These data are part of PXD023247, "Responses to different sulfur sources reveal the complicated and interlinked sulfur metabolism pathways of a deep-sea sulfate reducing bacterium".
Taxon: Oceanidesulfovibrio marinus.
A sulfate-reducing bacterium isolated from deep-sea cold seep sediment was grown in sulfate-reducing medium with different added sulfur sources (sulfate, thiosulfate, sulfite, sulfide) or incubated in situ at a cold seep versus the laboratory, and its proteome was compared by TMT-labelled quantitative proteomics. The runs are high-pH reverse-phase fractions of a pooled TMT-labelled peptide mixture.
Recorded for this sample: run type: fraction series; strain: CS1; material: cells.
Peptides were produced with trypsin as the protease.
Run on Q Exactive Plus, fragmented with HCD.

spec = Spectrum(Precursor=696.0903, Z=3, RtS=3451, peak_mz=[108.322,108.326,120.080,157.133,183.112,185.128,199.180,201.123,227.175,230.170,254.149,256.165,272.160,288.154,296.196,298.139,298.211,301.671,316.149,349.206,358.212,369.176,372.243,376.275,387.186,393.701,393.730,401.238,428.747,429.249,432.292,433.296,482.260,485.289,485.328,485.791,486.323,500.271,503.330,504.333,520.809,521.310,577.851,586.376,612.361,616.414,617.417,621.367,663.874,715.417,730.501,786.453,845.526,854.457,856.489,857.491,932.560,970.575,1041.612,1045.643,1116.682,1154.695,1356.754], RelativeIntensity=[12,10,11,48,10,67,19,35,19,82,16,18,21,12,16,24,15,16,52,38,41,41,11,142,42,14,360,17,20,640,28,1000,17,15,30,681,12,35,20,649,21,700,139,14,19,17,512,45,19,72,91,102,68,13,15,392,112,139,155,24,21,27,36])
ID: (+229.16)-AALTEAALAISDIIAGK(+229.16)
Probability correct: 99%
Modified residues: a TMT 6/10/11-plex tag on the N-terminus and a TMT 6/10/11-plex tag on K17; Theoretical neutral mass: 2085.2451 Da; Error: +1.9 ppm; Backbone bonds with an ion: 15 of 16; Precursor neutral mass: 2085.249 Da; Order taken from the database: A1-A2
Annotation: [(376.275, "y1"), (433.296, "y2"), (504.333, "y3"), (617.417, "y4"), (730.501, "y5"), (845.526, "y6"), (932.560, "y7"), (1045.643, "y8"), (1116.682, "y9"), (372.243, "b2"), (485.328, "b3"), (586.376, "b4"), (715.417, "b5"), (786.453, "b6"), (857.491, "b7"), (970.575, "b8"), (1041.612, "b9"), (1154.695, "b10"), (1356.754, "b12"), (486.323, "y3-H2O"), (157.133, "int AL-CO"), (183.112, "int IS-H2O"), (185.128, "int AL"), (199.180, "int II-CO"), (201.123, "int IS"), (227.175, "int II"), (254.149, "int AIS-H2O"), (256.165, "int AAL"), (272.160, "int AIS"), (298.139, "int ISD-H2O"), (298.211, "int LAI"), (316.149, "int ISD"), (387.186, "int AISD"), (230.170, "intact tag")]